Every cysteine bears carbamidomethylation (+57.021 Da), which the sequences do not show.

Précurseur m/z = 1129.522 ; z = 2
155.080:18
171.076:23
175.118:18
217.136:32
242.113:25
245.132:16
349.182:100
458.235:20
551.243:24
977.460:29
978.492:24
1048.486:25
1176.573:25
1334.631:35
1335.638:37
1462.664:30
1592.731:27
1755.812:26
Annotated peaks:
ion	m/z
y1	175.118
a2	217.136
b2	245.132
y3	349.182
y5	551.243
y9	977.460
y10	1048.486
y11	1176.573
y13	1334.631
y13 M+1	1335.638
y14	1462.664
Proposed peptides:
1) MLSTAYEQSAQAAQQVSDSSR 0.90
Elemental formula: C91H148N28O37S | Calculated monoisotopic mass: 2257.0281 Da | Intensity explained: 69% | From protein: Laminin subunit beta-3 (LAMB3, Q13751) | Protein positions: 717-737 | Organism: Homo sapiens | Observed mass: 2257.029 Da | Residues whose order the peaks leave open: M1-L2, S3-E7, S9-A10, A13-V16, S17-D18

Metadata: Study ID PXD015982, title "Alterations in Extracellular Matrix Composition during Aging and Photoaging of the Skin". The sample comes from Homo sapiens. The peptides come from proteins digested with trypsin. MS instrument: LTQ Orbitrap Velos.